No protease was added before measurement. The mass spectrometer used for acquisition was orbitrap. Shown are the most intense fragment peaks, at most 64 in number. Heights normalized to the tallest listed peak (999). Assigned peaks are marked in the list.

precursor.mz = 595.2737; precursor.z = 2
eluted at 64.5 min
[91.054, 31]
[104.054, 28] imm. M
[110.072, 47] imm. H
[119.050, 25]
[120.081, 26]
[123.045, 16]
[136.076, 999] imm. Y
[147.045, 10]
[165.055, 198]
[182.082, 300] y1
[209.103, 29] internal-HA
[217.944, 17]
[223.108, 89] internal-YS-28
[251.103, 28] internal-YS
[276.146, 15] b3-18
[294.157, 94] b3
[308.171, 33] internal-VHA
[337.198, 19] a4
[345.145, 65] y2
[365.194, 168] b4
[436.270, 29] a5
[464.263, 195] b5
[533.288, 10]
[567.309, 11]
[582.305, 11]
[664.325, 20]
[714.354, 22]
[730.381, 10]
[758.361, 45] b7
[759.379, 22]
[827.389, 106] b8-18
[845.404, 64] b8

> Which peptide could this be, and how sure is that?
GVHAVMYSYY
Probability: 0.99

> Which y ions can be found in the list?
y1 and y2.